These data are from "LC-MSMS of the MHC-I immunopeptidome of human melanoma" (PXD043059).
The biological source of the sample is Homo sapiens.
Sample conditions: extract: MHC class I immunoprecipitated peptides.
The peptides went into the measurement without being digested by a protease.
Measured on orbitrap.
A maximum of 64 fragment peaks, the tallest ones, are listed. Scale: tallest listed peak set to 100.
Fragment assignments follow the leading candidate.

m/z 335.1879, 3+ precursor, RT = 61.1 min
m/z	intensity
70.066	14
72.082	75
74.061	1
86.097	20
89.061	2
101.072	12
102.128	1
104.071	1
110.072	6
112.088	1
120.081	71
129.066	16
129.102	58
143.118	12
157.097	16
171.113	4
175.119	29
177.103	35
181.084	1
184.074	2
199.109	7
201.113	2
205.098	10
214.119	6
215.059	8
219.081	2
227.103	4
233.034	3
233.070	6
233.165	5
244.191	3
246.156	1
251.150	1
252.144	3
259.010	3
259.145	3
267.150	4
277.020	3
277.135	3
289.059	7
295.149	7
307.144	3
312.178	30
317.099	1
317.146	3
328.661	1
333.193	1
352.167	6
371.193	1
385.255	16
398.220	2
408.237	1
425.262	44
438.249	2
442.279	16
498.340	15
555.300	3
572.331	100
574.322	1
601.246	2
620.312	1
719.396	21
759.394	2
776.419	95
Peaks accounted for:
| m/z | ion |
|---|---|
| 72.082 | immonium V |
| 86.097 | immonium L/I |
| 101.072 | a2 |
| 110.072 | immonium H |
| 112.088 | immonium R-NH3 |
| 120.081 | immonium F |
| 129.066 | b2 |
| 129.102 | internal GV-CO |
| 157.097 | internal GV |
| 175.119 | y1 |
| 177.103 | internal GF-CO |
| 205.098 | internal GF |
| 214.119 | internal GVG |
| 251.150 | internal IH |
| 295.149 | y2-NH3 |
| 312.178 | y2 |
| 352.167 | internal GFF |
| 398.220 | internal FIH |
| 408.237 | y3-NH3 |
| 425.262 | y3 |
| 438.249 | y7 2+ |
| 555.300 | y4-NH3 |
| 572.331 | y4 |
| 719.396 | y5 |
| 759.394 | y6-NH3 |
| 776.419 | y6 |
Top hit: AGVGFFIHR
Probability: 0.99
Elemental formula: C48H70N14O10; Mass error: +1.9 ppm; Bond coverage: 7 of 8; Organism: Homo sapiens; Neutral mass: 1002.542 Da; Order not fixed by the main ion series: A1-G2